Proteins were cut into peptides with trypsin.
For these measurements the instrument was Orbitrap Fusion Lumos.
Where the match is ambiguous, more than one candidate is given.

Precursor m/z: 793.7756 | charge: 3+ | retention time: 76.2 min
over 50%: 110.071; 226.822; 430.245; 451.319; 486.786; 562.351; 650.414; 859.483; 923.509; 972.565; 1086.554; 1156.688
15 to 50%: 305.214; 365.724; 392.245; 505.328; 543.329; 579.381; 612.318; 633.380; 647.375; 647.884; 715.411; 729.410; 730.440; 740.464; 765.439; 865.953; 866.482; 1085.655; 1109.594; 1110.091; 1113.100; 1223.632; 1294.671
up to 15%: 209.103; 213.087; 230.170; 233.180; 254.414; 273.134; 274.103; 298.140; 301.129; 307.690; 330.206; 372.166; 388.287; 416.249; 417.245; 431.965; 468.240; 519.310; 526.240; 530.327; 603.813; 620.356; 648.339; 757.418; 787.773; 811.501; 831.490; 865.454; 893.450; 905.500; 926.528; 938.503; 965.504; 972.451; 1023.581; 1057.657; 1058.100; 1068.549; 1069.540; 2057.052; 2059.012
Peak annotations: 451.32 = y1 +K[+304.2071], 579.38 = y2 +Q, 650.41 = y3 +A, 765.44 = y4 +D, 866.48 = y5 +T, 923.51 = y6 +G, 1223.63 = y8 +HY, 612.32 = y8²⁺, 1294.67 = y9 +A, 392.25 = b1 +[+304.2071]-S, 505.33 = b2 +L, 562.35 = b3 +G, 730.44 = b5 +PA, 859.48 = b6 +E, 972.57 = b7 +L, 1085.66 = b8 +L, 1156.69 = b9 +A, 647.38 = b10²⁺ +H, 757.42 = b12²⁺ +YG, 865.45 = b14²⁺ +TD, 905.50 = y6-H2O, 1069.54 = y7-NH3, 831.49 = a6, 1057.66 = a8, 787.77 = p-H2O³⁺, 209.10 = int(AH), 273.13 = int(HY-CO), 274.10 = int(GTD), 298.14 = int(PAE), 301.13 = int(HY), 372.17 = int(AHY), 110.07 = imm(H), 305.21 = tag ion
Best candidate: [+304.2071]-SLGPAELLAHYGTDAQK[+304.2071]
Match probability: 99%
Mods: a TMTpro tag on the N-terminus and a TMTpro tag on K17
Monoisotopic mass: 2378.3091 Da
Precursor mass error: -1.7 ppm
Stretches of unproven order: P4-A5